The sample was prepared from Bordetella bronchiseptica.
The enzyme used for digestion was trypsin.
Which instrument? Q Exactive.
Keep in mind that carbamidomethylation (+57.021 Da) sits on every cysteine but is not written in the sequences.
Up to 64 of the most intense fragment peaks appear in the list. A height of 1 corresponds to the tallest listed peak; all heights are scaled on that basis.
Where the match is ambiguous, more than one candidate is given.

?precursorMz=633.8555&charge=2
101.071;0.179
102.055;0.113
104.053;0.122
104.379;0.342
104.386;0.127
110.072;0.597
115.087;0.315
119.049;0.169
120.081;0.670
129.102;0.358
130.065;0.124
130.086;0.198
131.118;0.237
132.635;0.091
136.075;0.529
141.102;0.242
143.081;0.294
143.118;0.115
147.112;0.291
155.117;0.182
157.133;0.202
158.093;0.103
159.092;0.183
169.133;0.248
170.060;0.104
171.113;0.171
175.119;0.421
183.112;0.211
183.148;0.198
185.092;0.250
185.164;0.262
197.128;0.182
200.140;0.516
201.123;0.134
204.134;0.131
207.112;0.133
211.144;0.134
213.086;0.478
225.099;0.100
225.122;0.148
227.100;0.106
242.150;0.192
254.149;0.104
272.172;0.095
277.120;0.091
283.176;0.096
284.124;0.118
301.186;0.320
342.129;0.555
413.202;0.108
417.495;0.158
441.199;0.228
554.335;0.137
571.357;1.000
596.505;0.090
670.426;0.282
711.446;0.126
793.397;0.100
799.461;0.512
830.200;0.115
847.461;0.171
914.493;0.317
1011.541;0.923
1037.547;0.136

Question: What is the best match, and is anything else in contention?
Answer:
1. AALPDEVPLSVR (confidence 99%)

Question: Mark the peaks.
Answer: 175.119 y1, 571.357 y5, 670.426 y6, 799.461 y7, 914.493 y8, 1011.541 y9, 143.081 b2, 793.397 b8, 158.093 y1-NH3, 554.335 y5-NH3, 115.087 a2, 342.129 internal PDE, 441.199 internal PDEV, 102.055 imm(E)

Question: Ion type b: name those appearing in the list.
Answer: b2 and b8.

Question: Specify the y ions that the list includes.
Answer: y1, y5, y6, y7, y8 and y9.

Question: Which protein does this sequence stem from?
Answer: Oxidoreductase, FAD/FMN dependent (L490_0119, A0ABR4RL33), residues 226 to 237.